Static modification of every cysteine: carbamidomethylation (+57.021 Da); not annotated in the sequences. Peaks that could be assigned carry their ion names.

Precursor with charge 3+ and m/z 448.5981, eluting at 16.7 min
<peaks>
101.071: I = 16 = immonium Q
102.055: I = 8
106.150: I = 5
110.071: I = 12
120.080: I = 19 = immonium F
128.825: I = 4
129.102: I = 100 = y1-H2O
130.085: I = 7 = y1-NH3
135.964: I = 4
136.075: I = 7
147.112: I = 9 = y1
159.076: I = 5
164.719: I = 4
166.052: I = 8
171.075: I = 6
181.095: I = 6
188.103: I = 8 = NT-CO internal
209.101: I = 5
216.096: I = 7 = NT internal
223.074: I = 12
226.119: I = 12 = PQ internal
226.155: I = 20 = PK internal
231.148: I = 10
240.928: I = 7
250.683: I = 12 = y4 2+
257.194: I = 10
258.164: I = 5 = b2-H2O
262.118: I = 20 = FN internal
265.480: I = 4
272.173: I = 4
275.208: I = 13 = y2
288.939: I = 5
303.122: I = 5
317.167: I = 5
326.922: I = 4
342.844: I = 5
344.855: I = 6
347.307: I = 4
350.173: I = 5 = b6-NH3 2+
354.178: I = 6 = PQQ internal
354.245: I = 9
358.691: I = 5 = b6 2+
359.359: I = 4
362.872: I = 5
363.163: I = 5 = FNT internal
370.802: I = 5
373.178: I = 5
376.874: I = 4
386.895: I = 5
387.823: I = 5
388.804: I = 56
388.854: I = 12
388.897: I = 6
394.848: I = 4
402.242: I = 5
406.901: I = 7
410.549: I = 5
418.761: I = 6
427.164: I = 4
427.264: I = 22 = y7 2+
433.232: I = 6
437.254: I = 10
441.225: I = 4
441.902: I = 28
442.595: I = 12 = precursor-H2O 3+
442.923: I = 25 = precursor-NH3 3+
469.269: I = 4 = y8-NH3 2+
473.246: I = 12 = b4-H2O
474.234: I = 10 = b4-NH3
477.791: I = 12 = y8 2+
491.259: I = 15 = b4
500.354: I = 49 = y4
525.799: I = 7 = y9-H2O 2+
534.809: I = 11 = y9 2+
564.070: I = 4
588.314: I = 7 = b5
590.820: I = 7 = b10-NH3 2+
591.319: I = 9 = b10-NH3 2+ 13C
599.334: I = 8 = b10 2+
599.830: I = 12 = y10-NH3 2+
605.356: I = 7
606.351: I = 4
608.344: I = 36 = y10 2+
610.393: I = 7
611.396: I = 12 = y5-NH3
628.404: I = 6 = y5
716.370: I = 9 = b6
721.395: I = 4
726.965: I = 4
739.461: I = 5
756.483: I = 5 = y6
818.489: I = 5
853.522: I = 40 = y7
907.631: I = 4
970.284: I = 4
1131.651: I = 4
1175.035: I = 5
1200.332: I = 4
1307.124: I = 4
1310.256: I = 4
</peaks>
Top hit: KFNTPQQPKKK [99%]
Mods: none
Formula: C61H102N18O16
Intensity explained: 59%
Bond coverage: 9 of 10
Protein's organism: Homo sapiens
Neutral mass: 1342.772 Da
Order taken from the database: P8-K9

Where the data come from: Biological source: Homo sapiens. Note that fragmentation was by HCD.